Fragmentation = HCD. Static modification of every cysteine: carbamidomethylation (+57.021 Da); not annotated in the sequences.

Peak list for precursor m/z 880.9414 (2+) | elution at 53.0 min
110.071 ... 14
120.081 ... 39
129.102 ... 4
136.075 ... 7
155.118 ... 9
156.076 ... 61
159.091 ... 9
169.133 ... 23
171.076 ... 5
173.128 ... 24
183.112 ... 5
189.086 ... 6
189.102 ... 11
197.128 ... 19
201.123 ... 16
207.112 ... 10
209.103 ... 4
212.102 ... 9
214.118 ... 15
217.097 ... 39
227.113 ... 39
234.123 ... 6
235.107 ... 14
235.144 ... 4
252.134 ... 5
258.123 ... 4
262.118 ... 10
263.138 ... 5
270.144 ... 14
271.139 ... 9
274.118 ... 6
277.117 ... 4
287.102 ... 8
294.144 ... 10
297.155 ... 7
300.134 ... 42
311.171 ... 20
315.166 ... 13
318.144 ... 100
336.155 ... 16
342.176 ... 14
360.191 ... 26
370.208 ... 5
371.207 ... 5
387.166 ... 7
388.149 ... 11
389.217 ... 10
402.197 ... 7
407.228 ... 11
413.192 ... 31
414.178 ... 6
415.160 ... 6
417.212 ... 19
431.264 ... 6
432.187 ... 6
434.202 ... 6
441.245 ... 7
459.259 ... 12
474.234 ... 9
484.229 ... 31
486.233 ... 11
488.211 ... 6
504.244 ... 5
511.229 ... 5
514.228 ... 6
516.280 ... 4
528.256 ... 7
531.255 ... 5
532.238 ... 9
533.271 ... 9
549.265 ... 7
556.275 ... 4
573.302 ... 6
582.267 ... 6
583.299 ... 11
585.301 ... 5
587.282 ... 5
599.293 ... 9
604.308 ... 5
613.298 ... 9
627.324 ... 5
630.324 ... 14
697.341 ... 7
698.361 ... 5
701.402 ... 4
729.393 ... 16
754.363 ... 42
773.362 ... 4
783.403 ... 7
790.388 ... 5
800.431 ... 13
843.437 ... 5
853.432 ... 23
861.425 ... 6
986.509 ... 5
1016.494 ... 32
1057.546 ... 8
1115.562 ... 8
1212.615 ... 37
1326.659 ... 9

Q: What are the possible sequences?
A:
1. FSTVNPVYVGNVAWAH	near certain

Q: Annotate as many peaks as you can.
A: 110.071 (imm H), 120.081 (imm F), 136.075 (imm Y), 156.076 (y1), 159.091 (imm W), 169.133 (int. PV-28), 171.076 (int. ST-18), 173.128 (int. TV-28), 183.112 (int. TV-18), 189.086 (int. ST), 197.128 (int. PV), 201.123 (int. TV), 207.112 (a2), 209.103 (y2-18), 212.102 (int. NP), 214.118 (int. VN), 217.097 (b2-18), 227.113 (y2), 235.107 (b2), 235.144 (int. VY-28), 258.123 (int. AW), 263.138 (int. VY), 271.139 (int. VGN), 297.155 (int. TVN-18), 311.171 (int. VNP), 315.166 (int. TVN), 318.144 (b3-18), 336.155 (b3), 342.176 (int. GNVA), 360.191 (int. PVY), 370.208 (int. VGNV), 402.197 (int. STVN), 413.192 (y3), 417.212 (b4-18), 434.202 (int. YVGN), 459.259 (int. PVYV), 474.234 (int. NPVY), 484.229 (y4), 516.280 (int. PVYVG), 531.255 (b5-18), 532.238 (b5-17), 549.265 (b5), 583.299 (y5), 630.324 (int. PVYVGN), 697.341 (y6), 754.363 (y7), 853.432 (y8), 1016.494 (y9), 1115.562 (y10), 1212.615 (y11), 1326.659 (y12)

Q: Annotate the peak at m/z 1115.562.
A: m/z 1115.562 is due to y10, that is, the last 10 residues (VYVGNVAWAH), charge 1+.

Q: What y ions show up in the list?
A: y1, y2, y3, y4, y5, y6, y7, y8, y9, y10, y11 and y12.

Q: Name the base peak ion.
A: Ion b3-18 is the peak at m/z 318.144: the first 3 residues (FST), charge 1+ after loss of water.